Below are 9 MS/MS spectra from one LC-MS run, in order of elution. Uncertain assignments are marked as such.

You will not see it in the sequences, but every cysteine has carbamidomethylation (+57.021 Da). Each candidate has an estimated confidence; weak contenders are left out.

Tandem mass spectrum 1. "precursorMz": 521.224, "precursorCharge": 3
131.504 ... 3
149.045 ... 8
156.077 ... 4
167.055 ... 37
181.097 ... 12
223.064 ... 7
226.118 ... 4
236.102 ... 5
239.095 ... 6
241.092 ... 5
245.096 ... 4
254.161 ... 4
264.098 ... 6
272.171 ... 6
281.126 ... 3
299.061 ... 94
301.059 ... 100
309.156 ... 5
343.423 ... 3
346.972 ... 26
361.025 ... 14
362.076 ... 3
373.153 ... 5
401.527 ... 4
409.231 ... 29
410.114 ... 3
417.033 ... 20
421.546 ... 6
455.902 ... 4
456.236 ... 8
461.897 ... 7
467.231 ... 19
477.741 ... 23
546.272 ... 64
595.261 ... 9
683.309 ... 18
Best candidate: M(ox)PQPSSGRES(ph)PRH
Estimated confidence: 0.75
Alternative assignments: M(ox)PQPS(ph)SGRESPRH, probability 0.05; M(ox)PQPSS(ph)GRESPRH, probability 0.05
Too few site-determining ions to place the modification firmly.
Interpreted peaks (first sequence): {"y(10)-H3PO4^2+": 546.272, "y(3)": 409.231, "b(2)-CH4SO": 181.097, "y(10)^2+": 595.261, "b(3)": 373.153, "b(3)-CH4SO": 309.156, "y(1)": 156.077, "b(2)": 245.096}

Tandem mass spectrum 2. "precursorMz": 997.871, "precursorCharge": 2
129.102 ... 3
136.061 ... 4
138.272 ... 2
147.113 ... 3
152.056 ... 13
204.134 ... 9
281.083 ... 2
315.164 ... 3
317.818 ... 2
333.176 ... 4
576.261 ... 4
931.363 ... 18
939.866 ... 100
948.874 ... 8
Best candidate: QNGSNDSDRYS(ph)DNEEGK
Estimated confidence: 0.30
Alternative assignments: QNGSNDS(ph)DRYSDNEEGK, probability 0.25; QNGS(ph)NDSDRYSDNEEGK, probability 0.20; QNGSNDSDRY(ph)SDNEEGK, probability 0.10
Too few site-determining ions to place the modification firmly.
Interpreted peaks (first sequence): {"y(2)": 204.134, "prec-H3PO4^2+": 948.874, "y(5)": 576.261, "y(3)": 333.176, "y(3)-H2O": 315.164, "y(1)-H2O": 129.102, "y(1)": 147.113}

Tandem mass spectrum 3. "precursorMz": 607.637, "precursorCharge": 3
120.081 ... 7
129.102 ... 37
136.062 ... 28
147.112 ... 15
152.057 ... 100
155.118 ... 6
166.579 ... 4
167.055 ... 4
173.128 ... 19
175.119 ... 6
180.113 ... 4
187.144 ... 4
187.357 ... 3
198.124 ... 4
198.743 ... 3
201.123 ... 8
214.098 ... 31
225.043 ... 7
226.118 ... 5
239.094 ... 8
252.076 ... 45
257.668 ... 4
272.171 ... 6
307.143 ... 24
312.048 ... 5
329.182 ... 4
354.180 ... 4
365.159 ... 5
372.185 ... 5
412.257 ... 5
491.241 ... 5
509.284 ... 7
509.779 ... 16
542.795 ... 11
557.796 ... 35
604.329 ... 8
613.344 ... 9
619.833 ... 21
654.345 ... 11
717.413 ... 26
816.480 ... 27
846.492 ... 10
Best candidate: ISSKS(ph)PGHMVILDQTK
Estimated confidence: 0.95
Interpreted peaks: {"y(1)-H2O": 129.102, "y(7)": 816.480, "y(6)": 717.413, "y(11)^2+": 619.833, "a(2)": 173.128, "y(1)": 147.112, "y(9)^2+": 542.795, "y(12)-H3PO4^2+": 654.345, "y(5)": 604.329, "b(2)": 201.123, "y(4)": 491.241}

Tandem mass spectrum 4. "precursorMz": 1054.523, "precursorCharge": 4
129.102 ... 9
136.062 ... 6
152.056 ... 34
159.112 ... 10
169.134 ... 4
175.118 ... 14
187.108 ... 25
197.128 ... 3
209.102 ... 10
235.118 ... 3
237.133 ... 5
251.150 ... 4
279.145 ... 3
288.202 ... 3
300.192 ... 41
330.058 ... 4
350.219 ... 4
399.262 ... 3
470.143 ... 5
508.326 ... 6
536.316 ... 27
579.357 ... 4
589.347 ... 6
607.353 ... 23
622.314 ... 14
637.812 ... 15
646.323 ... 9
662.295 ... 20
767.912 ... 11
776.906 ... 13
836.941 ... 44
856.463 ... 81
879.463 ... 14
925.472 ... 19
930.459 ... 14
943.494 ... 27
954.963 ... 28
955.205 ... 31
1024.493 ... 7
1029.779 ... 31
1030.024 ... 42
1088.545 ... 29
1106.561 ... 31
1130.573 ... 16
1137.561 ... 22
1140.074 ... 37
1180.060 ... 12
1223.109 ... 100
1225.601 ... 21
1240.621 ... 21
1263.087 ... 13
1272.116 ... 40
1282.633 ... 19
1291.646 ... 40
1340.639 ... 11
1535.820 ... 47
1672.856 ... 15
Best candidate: SVLVHAGSQGQSSALLHPSPTNQQAS(ph)PVIHYSPTNQQLR
Estimated confidence: 0.45
Alternative assignments: SVLVHAGSQGQSSALLHPSPTNQQASPVIHYS(ph)PTNQQLR, probability 0.25; SVLVHAGSQGQSSALLHPS(ph)PTNQQASPVIHYSPTNQQLR, probability 0.10; SVLVHAGSQGQSSALLHPSPT(ph)NQQASPVIHYSPTNQQLR, probability 0.05
Too few site-determining ions to place the modification firmly.
Interpreted peaks (first sequence): {"y(22)-H3PO4^2+": 1223.109, "y(7)": 856.463, "b(16)": 1535.820, "b(17)^2+": 836.941, "prec-H3PO4^4+": 1030.024, "b(3)": 300.192, "y(22)^2+": 1272.116, "b(14)-H2O": 1291.646, "b(23)-H2O^2+": 1140.074, "y(9)": 1106.561, "y(9)-H2O": 1088.545, "b(5)": 536.316, "y(8)": 943.494, "b(2)": 187.108, "b(6)": 607.353, "y(10)-H2O": 1225.601, "y(8)-H2O": 925.472, "b(17)": 1672.856, "y(1)": 175.118, "b(9)": 879.463, "y(10)^2+": 622.314, "y(22)-H2O^2+": 1263.087, "y(13)^2+": 776.906, "y(20)^2+": 1180.060, "y(13)-H2O^2+": 767.912, "y(23)^2+": 1340.639, "a(2)": 159.112, "internal HA": 209.102, "b(14)-H2O^2+": 646.323, "a(5)": 508.326, "b(6)-H2O": 589.347, "internal VH": 237.133, "a(6)": 579.357, "internal PV-CO": 169.134, "internal LVH": 350.219, "internal LH": 251.150, "b(4)": 399.262, "y(2)": 288.202, "internal PV": 197.128, "internal HP": 235.118}

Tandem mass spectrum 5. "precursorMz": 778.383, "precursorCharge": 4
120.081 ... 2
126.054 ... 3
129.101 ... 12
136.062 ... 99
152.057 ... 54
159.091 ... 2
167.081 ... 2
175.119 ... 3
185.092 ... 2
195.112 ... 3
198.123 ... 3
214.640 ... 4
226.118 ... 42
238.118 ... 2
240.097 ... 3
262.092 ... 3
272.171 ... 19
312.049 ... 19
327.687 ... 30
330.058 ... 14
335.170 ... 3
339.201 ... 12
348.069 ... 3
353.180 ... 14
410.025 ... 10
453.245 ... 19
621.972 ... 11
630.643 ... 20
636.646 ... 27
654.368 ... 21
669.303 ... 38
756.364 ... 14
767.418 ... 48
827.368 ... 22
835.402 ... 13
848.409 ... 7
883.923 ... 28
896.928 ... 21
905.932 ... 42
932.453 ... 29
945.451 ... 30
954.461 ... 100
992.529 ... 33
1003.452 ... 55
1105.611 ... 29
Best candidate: KWPQGAVPQLPPSAPATS(ph)EMTTTPERPR
Estimated confidence: 0.25
Alternative assignments: KWPQGAVPQLPPSAPATSEMTTT(ph)PERPR, probability 0.25; KWPQGAVPQLPPSAPAT(ph)SEMTTTPERPR, probability 0.15; KWPQGAVPQLPPSAPATSEMT(ph)TTPERPR, probability 0.10
Too few site-determining ions to place the modification firmly.
Interpreted peaks (first sequence): {"y(18)-H3PO4^2+": 954.461, "y(18)^2+": 1003.452, "b(7)": 767.418, "internal PQ": 226.118, "y(17)-H3PO4^2+": 905.932, "y(18)^3+": 669.303, "b(9)": 992.529, "y(5)^2+": 327.687, "b(10)": 1105.611, "y(14)^2+": 827.368, "y(5)": 654.368, "internal PQGAV": 453.245, "y(2)": 272.171, "internal PPSA": 353.180, "internal PQL": 339.201, "y(3)^2+": 214.640, "internal PQ-CO": 198.123, "internal PP": 195.112, "y(1)": 175.119, "internal PS-H2O": 167.081, "internal PS": 185.092, "immonium W": 159.091}

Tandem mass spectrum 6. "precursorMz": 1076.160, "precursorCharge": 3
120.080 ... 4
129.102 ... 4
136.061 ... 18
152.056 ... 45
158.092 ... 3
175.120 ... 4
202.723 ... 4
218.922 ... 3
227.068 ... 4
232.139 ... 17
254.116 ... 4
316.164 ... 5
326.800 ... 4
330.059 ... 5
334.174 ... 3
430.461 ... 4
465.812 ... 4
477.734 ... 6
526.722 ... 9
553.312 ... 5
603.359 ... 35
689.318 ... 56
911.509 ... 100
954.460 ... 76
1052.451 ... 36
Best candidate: FSVIRPQT(ph)PPPQTPSSCLTPVS(ph)PGTSDGR
Estimated confidence: 0.75
Alternative assignments: FSVIRPQTPPPQT(ph)PSSCLTPVS(ph)PGTSDGR, probability 0.05
Too few site-determining ions to place the modification firmly.
Interpreted peaks (first sequence): {"b(8)-H3PO4": 911.509, "y(10)-H3PO4": 954.460, "y(7)": 689.318, "b(5)": 603.359, "y(2)": 232.139, "y(10)^2+": 526.722, "y(10)-H3PO4^2+": 477.734, "b(10)-H3PO4^2+": 553.312, "b(3)-H2O": 316.164, "immonium F": 120.080, "y(1)": 175.120, "b(3)": 334.174, "y(1)-NH3": 158.092}

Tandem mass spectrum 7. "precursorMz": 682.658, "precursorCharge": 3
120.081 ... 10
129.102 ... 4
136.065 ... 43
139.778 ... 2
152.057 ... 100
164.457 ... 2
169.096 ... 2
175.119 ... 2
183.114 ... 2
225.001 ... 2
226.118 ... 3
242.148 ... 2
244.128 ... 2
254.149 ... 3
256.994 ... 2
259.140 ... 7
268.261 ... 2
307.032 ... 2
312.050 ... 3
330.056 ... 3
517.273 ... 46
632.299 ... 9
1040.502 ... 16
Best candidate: DKLLQFYPS(ph)LEDPASSR
Estimated confidence: 0.75
Alternative assignments: DKLLQFY(ph)PSLEDPASSR, probability 0.15
Too few site-determining ions to place the modification firmly.
Interpreted peaks (first sequence): {"y(5)": 517.273, "y(10)-H3PO4": 1040.502, "immonium F": 120.081, "y(6)": 632.299, "y(5)^2+": 259.140, "b(2)-H2O": 226.118, "y(1)": 175.119, "b(2)": 244.128}

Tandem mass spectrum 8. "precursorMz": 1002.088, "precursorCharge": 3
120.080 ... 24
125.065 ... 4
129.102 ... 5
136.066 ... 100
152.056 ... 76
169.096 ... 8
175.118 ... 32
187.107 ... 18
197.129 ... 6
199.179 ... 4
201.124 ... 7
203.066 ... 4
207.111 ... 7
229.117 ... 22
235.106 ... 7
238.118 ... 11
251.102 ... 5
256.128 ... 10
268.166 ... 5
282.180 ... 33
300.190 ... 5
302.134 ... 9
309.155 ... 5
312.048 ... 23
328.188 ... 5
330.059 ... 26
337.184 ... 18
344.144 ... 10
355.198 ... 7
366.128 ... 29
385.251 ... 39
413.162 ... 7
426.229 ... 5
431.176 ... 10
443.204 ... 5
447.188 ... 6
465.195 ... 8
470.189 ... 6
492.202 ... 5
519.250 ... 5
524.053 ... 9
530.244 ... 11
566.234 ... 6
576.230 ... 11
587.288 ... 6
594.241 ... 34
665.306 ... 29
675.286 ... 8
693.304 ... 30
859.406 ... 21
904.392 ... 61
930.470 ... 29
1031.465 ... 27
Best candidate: YSDVEVPASVTGYSFASDGDSGTCS(ph)PLR
Estimated confidence: 0.70
Alternative assignments: YSDVEVPASVTGYSFASDGDSGT(ph)CSPLR, probability 0.10; YSDVEVPASVTGYSFASDGDS(ph)GTCSPLR, probability 0.05
Too few site-determining ions to place the modification firmly.
Interpreted peaks (first sequence): {"y(3)": 385.251, "b(5)": 594.241, "y(1)": 175.118, "b(6)": 693.304, "a(6)": 665.306, "b(3)": 366.128, "immonium F": 120.080, "y(8)-H3PO4": 859.406, "b(5)-H2O": 576.230, "internal PAS-H2O": 238.118, "internal SDVE": 431.176, "internal PAS": 256.128, "internal DVE": 344.144, "internal SDV": 302.134, "b(4)": 465.195, "internal VPAS": 355.198, "b(4)-H2O": 447.188, "y(8)-H2O^2+": 470.189, "b(2)": 251.102, "internal VEV": 328.188, "internal VPA": 268.166}

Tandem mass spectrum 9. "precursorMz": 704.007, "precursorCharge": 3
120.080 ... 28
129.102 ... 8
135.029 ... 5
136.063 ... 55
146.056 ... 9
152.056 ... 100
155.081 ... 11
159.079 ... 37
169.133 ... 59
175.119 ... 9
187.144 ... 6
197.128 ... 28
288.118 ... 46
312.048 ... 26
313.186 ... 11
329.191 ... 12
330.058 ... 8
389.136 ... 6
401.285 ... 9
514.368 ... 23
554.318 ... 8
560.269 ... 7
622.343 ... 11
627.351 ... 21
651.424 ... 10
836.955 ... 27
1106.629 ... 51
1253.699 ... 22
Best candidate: TGEMSGPVFTDS(ph)GIHIILR
Estimated confidence: 0.75
Alternative assignments: TGEMSGPVFT(ph)DSGIHIILR, probability 0.15
Too few site-determining ions to place the modification firmly.
Interpreted peaks (first sequence): {"y(10)-H3PO4": 1106.629, "b(3)": 288.118, "b(2)": 159.079, "immonium F": 120.080, "y(4)": 514.368, "y(11)-H3PO4": 1253.699, "y(11)-H3PO4^2+": 627.351, "y(5)": 651.424, "y(3)": 401.285, "y(1)": 175.119, "internal PVFTD": 560.269}

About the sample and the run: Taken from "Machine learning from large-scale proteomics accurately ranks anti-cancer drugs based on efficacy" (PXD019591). The sample was taken from Homo sapiens. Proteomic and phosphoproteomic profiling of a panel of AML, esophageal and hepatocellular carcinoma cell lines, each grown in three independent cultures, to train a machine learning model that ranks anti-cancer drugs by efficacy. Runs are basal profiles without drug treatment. Conditions of this sample: material: cancer cell line. Enzymatic digestion was performed using trypsin. What were the spectra measured on? Q Exactive Plus.